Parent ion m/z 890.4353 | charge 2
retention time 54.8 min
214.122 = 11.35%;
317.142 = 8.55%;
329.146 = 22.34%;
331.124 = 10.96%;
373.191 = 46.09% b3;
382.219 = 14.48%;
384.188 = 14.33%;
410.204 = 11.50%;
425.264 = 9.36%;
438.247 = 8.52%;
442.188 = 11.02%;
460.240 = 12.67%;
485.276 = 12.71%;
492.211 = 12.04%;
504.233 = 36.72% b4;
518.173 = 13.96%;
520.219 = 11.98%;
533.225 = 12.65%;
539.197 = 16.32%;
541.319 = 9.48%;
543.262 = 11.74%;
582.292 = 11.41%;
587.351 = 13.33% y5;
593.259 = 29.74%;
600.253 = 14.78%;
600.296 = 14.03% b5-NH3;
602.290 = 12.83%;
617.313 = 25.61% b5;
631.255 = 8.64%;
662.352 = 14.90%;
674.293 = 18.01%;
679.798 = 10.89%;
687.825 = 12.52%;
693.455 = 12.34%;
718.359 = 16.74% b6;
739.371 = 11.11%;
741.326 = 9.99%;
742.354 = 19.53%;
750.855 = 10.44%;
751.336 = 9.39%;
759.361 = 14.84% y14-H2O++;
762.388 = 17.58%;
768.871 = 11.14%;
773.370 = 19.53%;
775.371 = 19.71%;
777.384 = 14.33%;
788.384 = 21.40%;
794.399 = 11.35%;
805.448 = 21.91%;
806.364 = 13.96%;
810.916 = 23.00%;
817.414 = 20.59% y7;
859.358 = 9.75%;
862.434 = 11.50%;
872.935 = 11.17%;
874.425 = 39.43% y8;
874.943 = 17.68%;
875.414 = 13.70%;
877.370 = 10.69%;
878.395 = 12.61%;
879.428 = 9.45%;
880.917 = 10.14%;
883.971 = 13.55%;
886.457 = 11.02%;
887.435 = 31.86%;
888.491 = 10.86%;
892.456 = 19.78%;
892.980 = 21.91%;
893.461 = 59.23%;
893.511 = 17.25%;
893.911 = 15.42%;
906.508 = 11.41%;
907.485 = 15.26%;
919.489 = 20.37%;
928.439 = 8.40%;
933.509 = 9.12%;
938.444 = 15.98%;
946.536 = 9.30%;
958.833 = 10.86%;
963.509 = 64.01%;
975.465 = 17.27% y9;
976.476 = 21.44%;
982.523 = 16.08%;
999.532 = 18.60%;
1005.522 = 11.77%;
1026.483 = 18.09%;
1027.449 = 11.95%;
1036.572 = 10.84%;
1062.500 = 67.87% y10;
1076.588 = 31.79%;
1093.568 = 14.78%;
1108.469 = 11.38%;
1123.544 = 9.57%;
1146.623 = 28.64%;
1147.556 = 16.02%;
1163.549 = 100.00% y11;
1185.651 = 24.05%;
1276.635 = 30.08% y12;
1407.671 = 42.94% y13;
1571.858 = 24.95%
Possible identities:
* LMQMLTSTGDDELLGR	99%
Elemental formula: C73H126N20O27S2
Monoisotopic mass: 1778.8543 Da

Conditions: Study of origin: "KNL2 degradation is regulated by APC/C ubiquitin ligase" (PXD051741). The sample originates from Arabidopsis thaliana. Sample conditions: extract: IgG bead affinity purification, in-gel tryptic digest. Peptides were generated by digestion with trypsin. Measurements were performed with maXis as the instrument.